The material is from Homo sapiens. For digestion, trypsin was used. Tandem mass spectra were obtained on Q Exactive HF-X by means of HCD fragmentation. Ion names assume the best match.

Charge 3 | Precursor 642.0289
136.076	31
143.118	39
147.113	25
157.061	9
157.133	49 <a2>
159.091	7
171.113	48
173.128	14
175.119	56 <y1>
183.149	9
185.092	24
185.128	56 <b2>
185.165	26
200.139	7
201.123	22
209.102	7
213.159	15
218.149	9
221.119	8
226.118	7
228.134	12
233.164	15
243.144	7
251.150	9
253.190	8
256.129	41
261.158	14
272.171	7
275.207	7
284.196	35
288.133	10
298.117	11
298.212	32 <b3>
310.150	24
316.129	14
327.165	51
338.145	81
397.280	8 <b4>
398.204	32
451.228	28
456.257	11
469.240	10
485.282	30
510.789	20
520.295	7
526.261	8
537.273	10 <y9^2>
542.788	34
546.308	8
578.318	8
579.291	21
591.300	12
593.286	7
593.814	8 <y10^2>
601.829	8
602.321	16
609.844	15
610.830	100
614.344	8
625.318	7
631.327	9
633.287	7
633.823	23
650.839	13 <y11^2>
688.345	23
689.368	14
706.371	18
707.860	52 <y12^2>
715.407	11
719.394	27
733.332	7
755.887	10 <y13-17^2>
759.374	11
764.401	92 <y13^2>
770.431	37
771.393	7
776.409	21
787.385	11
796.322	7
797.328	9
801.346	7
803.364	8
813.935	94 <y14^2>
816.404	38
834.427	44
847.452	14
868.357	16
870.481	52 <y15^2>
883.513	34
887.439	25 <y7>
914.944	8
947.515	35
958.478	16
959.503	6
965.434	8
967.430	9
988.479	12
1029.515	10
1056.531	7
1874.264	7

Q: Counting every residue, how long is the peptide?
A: 17 residues long.

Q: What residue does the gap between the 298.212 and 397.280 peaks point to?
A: Observed 99.068, residue mass 99.068, matched to valine (V).

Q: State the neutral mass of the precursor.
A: The value is 1923.065 Da, the product of (m/z − 1.00728) and 3.

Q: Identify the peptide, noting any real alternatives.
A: ALIVLNNLSVNAENQRR (almost certain)

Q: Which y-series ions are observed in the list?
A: y1, y7, y9, y10, y11, y12, y13, y14 and y15.

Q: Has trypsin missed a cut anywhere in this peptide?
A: Cleavage did not occur after R16; the total is 1.

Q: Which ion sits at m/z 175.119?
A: m/z 175.119 is y1: the last residue (R), charge 1+.

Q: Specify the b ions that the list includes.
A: b2, b3 and b4.